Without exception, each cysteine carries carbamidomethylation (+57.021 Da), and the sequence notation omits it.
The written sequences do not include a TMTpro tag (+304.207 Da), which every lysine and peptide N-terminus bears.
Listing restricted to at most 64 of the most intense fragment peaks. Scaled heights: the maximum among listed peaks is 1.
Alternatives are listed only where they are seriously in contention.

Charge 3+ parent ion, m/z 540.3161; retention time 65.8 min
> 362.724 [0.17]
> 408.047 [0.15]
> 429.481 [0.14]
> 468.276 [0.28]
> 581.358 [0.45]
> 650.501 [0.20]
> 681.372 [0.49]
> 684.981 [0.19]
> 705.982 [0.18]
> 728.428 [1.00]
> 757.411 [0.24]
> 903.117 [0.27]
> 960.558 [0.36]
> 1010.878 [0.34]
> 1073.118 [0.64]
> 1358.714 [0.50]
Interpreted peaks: 468.276 is b1 | 581.358 is b2 | 681.372 is y3 | 728.428 is b3
Ranking:
1) YIFPLDDK: fairly confident
Bond coverage: 4 of 7; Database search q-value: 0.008; Stretches of unproven order: P4-L5, D6-K8

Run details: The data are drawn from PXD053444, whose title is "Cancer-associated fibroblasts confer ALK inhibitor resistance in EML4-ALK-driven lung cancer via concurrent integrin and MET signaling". Source species: Homo sapiens. Sample conditions: run type: fraction series; extract: whole proteome (no phospho-enrichment); tmt channels: vehicle (DMSO) or ALK inhibitor (AL1), monoculture or coculture with fibroblasts, 4 replicates each; fraction: 20. Proteins were proteolysed with trypsin. Source instrument: Q Exactive.